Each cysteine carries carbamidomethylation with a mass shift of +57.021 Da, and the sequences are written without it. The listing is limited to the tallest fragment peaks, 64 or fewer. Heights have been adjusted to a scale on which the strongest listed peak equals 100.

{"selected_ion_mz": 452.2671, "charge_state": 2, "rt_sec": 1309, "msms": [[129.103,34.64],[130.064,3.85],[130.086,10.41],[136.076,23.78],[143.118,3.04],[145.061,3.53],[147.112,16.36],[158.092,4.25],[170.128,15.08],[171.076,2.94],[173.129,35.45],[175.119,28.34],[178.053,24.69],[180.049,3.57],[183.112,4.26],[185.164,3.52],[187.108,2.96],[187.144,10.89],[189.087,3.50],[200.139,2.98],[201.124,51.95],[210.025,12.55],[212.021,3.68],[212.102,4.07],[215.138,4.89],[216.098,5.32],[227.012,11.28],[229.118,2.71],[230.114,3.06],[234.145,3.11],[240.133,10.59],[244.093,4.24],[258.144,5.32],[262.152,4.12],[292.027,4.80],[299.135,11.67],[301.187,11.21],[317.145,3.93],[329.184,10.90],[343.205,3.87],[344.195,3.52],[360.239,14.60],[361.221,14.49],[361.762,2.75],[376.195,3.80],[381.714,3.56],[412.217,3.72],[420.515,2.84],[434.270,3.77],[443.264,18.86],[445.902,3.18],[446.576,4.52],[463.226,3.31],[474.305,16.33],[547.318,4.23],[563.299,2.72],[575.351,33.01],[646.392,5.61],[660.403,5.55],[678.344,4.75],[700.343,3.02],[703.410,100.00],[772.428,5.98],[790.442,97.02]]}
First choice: ISGATIVSR
Reliability: very strong
Mods: none; Chemical formula: C38H70N12O13; Calculated mass: 902.5185 Da; Intensity explained: 66%; Bonds covered: 8 of 8; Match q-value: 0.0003; Precursor neutral mass: 902.520 Da; Order not shown by the fragments: none
Fragment matches: 175.12 y1+, 262.15 y2+, 361.22 y3+, 474.31 y4+, 575.35 y5+, 646.39 y6+, 703.41 y7+, 790.44 y8+, 201.12 b2+, 258.14 b3+, 329.18 b4+, 158.09 y1-NH3+, 343.21 y3-H2O+, 344.20 y3-NH3+, 772.43 y8-H2O+, 183.11 b2-H2O+, 240.13 b3-H2O+, 412.22 b5-H2O+, 173.13 a2+, 301.19 a4+, 443.26 precursor-H2O++, 145.06 internal-SG, 187.11 internal-VS, 187.14 internal-TI-CO, 212.10 internal-GAT-H2O, 215.14 internal-TI, 216.10 internal-SGA, 230.11 internal-GAT, 317.15 internal-SGAT

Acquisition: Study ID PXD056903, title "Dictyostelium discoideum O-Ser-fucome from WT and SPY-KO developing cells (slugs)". Sample species: Dictyostelium discoideum. Sample details: strain: AX3; genotype: wild type; treatment: immunoprecipitation with anti-O-Ser-fucose antibody; extract: anti-FOS immunoprecipitate. Digestion was done with trypsin. Spectra were acquired by HCD fragmentation; the instrument was Q Exactive Plus.